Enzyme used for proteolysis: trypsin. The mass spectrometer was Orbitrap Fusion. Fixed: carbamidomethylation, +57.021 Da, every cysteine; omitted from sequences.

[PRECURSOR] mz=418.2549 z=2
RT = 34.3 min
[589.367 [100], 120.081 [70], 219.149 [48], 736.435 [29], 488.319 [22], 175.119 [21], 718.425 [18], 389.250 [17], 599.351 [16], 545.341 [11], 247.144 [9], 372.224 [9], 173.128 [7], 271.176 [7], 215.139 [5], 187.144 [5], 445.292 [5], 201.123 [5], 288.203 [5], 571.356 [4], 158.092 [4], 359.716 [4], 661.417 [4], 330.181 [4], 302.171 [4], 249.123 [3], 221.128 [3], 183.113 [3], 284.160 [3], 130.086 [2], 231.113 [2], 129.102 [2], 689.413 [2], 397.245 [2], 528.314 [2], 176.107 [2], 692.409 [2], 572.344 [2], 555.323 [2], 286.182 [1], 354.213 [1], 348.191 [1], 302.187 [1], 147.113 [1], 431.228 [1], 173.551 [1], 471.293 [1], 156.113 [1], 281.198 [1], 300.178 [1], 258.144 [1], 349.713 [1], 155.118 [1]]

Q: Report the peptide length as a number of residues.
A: It contains 7 residues.

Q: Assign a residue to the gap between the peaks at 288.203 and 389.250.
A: Observed 101.047, residue mass 101.048, matched to threonine (T).

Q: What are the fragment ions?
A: y1 at 175.119, y2 at 288.203, y3 at 389.250, y4 at 488.319, y5 at 589.367, y6 at 736.435, b2 at 247.144, b3 at 348.191, y1-NH3 at 158.092, y2-NH3 at 271.176, y3-NH3 at 372.224, y4-NH3 at 471.293, y5-H2O at 571.356, y5-NH3 at 572.344, y5-H2O++ at 286.182, y6-H2O at 718.425, y6-H2O++ at 359.716, b3-H2O at 330.181, a2 at 219.149, internal TV-CO at 173.128, internal TV-H2O at 183.113, internal TL-CO at 187.144, internal TV at 201.123, internal TL at 215.139, internal FT-CO at 221.128, internal FT-H2O at 231.113, internal FT at 249.123, internal TVT-H2O at 284.160, internal TVT at 302.171, F immonium at 120.081

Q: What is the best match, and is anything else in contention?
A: VFTVTLR (prob. 99%)